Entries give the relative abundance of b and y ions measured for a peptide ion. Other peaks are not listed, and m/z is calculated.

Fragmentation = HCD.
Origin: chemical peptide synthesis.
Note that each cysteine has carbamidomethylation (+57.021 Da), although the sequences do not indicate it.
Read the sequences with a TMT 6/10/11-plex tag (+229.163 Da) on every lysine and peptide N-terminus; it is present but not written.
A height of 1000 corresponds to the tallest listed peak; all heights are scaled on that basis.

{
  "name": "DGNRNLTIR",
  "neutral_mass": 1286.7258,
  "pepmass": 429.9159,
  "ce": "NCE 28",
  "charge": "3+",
  "mz_values": [175.119, 336.685, 345.197, 472.275, 500.772, 557.314],
  "intensity_values": [667, 333, 333, 1000, 667, 667],
  "ann": ["y1+", "b4++", "b1+", "y8++", "b7++", "b8++"]
}

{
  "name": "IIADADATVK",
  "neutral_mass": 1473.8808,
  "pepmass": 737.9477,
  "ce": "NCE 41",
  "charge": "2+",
  "mz_values": [343.254, 376.276, 456.338, 475.344, 527.375, 576.392, 642.402, 647.429, 713.440, 762.456, 828.466, 833.493, 899.504, 948.520, 1000.551, 1019.557, 1099.620, 1132.641],
  "intensity_values": [1000, 630, 430, 250, 170, 190, 560, 360, 90, 70, 440, 180, 150, 70, 100, 100, 20, 90],
  "ann": ["b1+", "y1+", "b2+", "y2+", "b3+", "y3+", "b4+", "y4+", "b5+", "y5+", "b6+", "y6+", "b7+", "y7+", "b8+", "y8+", "b9+", "y9+"]
}

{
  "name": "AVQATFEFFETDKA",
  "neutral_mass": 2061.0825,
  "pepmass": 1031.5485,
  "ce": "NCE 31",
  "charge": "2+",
  "mz_values": [301.207, 447.313, 562.340, 599.371, 663.387, 700.419, 792.430, 847.488, 939.498, 976.530, 987.025, 1086.567, 1123.599, 1215.609, 1270.667, 1362.678, 1399.710, 1463.726, 1615.784],
  "intensity_values": [390, 1000, 100, 400, 210, 200, 130, 100, 130, 170, 20, 110, 70, 70, 40, 40, 30, 40, 20],
  "ann": ["b1+", "y2+", "y3+", "b4+", "y4+", "b5+", "y5+", "b6+", "y6+", "b7+", "b13++", "y7+", "b8+", "y8+", "b9+", "y9+", "b10+", "y10+", "b12+"]
}

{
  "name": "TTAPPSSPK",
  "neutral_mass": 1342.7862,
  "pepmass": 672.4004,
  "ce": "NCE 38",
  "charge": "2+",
  "mz_values": [331.218, 372.726, 376.276, 421.253, 432.266, 473.328, 503.303, 560.361, 600.355, 647.393, 744.445, 784.440, 841.498, 871.472, 912.535, 1013.583],
  "intensity_values": [220, 60, 80, 260, 430, 500, 760, 150, 60, 100, 350, 50, 1000, 80, 70, 90],
  "ann": ["b1+", "y5++", "y1+", "y6++", "b2+", "y2+", "b3+", "y3+", "b4+", "y4+", "y5+", "b6+", "y6+", "b7+", "y7+", "y8+"]
}

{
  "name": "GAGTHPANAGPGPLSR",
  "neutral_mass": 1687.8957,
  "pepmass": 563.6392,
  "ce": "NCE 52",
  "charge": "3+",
  "mz_values": [175.119, 236.648, 262.151, 287.192, 313.685, 327.182, 358.229, 375.235, 375.708, 411.227, 415.250, 468.248, 503.767, 516.298, 529.309, 532.278, 626.362, 653.357, 683.383, 754.421, 868.464, 939.501, 1036.553],
  "intensity_values": [270, 20, 90, 220, 80, 170, 350, 20, 20, 20, 820, 50, 20, 1000, 110, 20, 210, 210, 130, 90, 90, 70, 40],
  "ann": ["y1+", "y4++", "y2+", "b1+", "y6++", "b5++", "b2+", "y3+", "b6++", "b7++", "b3+", "b8++", "b9++", "b4+", "y5+", "b10++", "y6+", "b5+", "y7+", "y8+", "y9+", "y10+", "y11+"]
}

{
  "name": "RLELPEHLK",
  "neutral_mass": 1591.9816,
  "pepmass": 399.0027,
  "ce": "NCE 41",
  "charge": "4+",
  "mz_values": [193.639, 250.181, 313.713, 314.703, 368.884, 371.245, 376.276, 386.271, 419.771, 484.292, 489.360, 499.355, 552.822, 626.419, 628.398, 741.482, 755.461, 838.535, 967.577],
  "intensity_values": [120, 40, 70, 1000, 10, 290, 860, 80, 370, 430, 530, 40, 30, 50, 240, 140, 10, 10, 90],
  "ann": ["b1++", "b2++", "y3++", "b3++", "b7+++", "b4++", "y1+", "b1+", "b5++", "b6++", "y2+", "b2+", "b7++", "y3+", "b3+", "b4+", "y4+", "b5+", "b6+"]
}

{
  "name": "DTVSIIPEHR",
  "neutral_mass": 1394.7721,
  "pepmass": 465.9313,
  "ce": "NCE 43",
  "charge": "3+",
  "mz_values": [175.119, 269.640, 312.178, 345.197, 441.220, 446.245, 538.273, 545.313, 632.345, 651.357, 745.429, 764.441],
  "intensity_values": [530, 130, 710, 230, 150, 490, 850, 450, 1000, 70, 90, 20],
  "ann": ["y1+", "y4++", "y2+", "b1+", "y3+", "b2+", "y4+", "b3+", "b4+", "y5+", "b5+", "y6+"]
}

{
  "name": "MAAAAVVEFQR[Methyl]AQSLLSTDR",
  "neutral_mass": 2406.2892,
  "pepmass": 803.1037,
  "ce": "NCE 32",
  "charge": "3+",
  "mz_values": [175.119, 361.211, 432.248, 478.226, 503.285, 574.322, 591.310, 645.359, 709.395, 718.386, 744.428, 791.426, 808.943, 832.442, 843.496, 852.459, 881.976, 909.001, 917.495, 919.484, 953.013, 965.543, 972.539, 988.532, 990.521, 1009.059, 1024.050, 1117.096, 1119.607],
  "intensity_values": [1000, 550, 300, 40, 380, 300, 40, 300, 150, 530, 360, 120, 70, 80, 190, 120, 70, 130, 160, 70, 140, 170, 280, 550, 160, 100, 590, 550, 100],
  "ann": ["y1+", "b1+", "b2+", "y4+", "b3+", "b4+", "y5+", "b5+", "b11++", "y12++", "b6+", "y7+", "b13++", "y14++", "b7+", "b14++", "y15++", "b15++", "y16++", "y8+", "y17++", "b16++", "b8+", "y18++", "y9+", "b17++", "y19++", "b19++", "b9+"]
}

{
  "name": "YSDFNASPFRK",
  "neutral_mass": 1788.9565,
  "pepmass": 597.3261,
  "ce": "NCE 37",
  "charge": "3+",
  "mz_values": [266.692, 340.226, 376.276, 388.753, 393.234, 432.269, 467.787, 480.266, 532.377, 595.292, 598.343, 655.856, 699.372, 707.851, 742.361, 776.498, 856.404, 863.530, 927.441, 934.567, 1014.473, 1048.610, 1195.678, 1258.594, 1310.705, 1397.737],
  "intensity_values": [30, 10, 320, 130, 180, 70, 70, 90, 10, 1000, 980, 90, 360, 90, 400, 100, 460, 60, 220, 60, 220, 50, 30, 30, 20, 40],
  "ann": ["y2++", "y3++", "y1+", "y4++", "b1+", "y5++", "y6++", "b2+", "y2+", "b3+", "y8++", "y9++", "y10++", "b10++", "b4+", "y4+", "b5+", "y5+", "b6+", "y6+", "b7+", "y7+", "y8+", "b9+", "y9+", "y10+"]
}

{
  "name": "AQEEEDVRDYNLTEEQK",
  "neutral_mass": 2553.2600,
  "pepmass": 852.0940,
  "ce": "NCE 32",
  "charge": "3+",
  "mz_values": [376.276, 504.334, 633.377, 651.312, 812.431, 846.407, 863.467, 931.421],
  "intensity_values": [50, 50, 50, 50, 1000, 150, 50, 500],
  "ann": ["y1+", "y2+", "y3+", "b9++", "y11++", "b12++", "y5+", "b6+"]
}

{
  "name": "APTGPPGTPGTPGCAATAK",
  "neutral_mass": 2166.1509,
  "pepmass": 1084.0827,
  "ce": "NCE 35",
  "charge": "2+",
  "mz_values": [301.207, 376.276, 398.260, 447.313, 499.308, 548.361, 556.329, 619.398, 630.334, 653.382, 680.858, 690.435, 757.895, 806.422, 807.456, 834.932, 850.465, 907.487, 908.504, 933.983, 1004.540, 1005.557, 1062.578, 1105.587, 1162.609, 1163.626, 1259.661, 1260.679, 1317.700, 1360.709, 1417.731, 1477.731, 1514.783, 1548.768, 1611.836, 1619.805, 1668.858, 1720.853, 1769.905, 1791.890, 1866.958],
  "intensity_values": [630, 320, 60, 220, 200, 240, 430, 180, 80, 70, 10, 120, 20, 320, 110, 80, 70, 80, 420, 160, 950, 240, 130, 100, 90, 220, 1000, 330, 20, 80, 80, 20, 180, 20, 140, 30, 60, 10, 20, 20, 100],
  "ann": ["b1+", "y1+", "b2+", "y2+", "b3+", "y3+", "b4+", "y4+", "y11++", "b5+", "y12++", "y5+", "y14++", "y15++", "b7+", "y16++", "y6+", "y7+", "b8+", "y18++", "y8+", "b9+", "b10+", "y9+", "y10+", "b11+", "y11+", "b12+", "b13+", "y12+", "y13+", "b14+", "y14+", "b15+", "y15+", "b16+", "y16+", "b17+", "y17+", "b18+", "y18+"]
}

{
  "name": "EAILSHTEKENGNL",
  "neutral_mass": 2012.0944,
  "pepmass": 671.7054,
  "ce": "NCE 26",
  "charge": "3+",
  "mz_values": [359.213, 417.209, 440.758, 491.282, 543.334, 546.252, 555.803, 567.304, 635.833, 656.418, 679.349, 734.432, 743.450, 798.953, 855.975, 880.509, 884.486, 903.510, 1032.552, 1133.600],
  "intensity_values": [74, 74, 778, 1000, 185, 111, 593, 185, 519, 296, 259, 556, 519, 296, 148, 111, 111, 333, 296, 519],
  "ann": ["b1+", "y4+", "b6++", "b7++", "b3+", "y5+", "b8++", "y8++", "y9++", "b4+", "y10++", "b9++", "b5+", "b10++", "b11++", "b6+", "b12++", "y6+", "y7+", "y8+"]
}

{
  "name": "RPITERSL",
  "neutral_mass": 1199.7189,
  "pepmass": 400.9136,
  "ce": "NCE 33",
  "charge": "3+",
  "mz_values": [132.102, 193.639, 219.134, 242.166, 298.708, 303.166, 375.235, 408.235, 413.753, 491.803, 504.278, 605.325, 718.409, 815.462, 826.498],
  "intensity_values": [180, 380, 160, 40, 30, 30, 170, 70, 280, 40, 310, 1000, 100, 230, 20],
  "ann": ["y1+", "b1++", "y2+", "b2++", "b3++", "y5++", "y3+", "y7++", "b5++", "b6++", "y4+", "y5+", "y6+", "y7+", "b5+"]
}

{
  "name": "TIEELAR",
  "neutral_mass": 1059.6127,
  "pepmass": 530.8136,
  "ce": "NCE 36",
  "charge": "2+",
  "mz_values": [175.119, 246.156, 331.218, 359.240, 444.302, 488.283, 573.345, 617.325, 702.387, 730.409, 815.471, 886.508],
  "intensity_values": [750, 50, 180, 280, 120, 200, 380, 90, 1000, 190, 440, 280],
  "ann": ["y1+", "y2+", "b1+", "y3+", "b2+", "y4+", "b3+", "y5+", "b4+", "y6+", "b5+", "b6+"]
}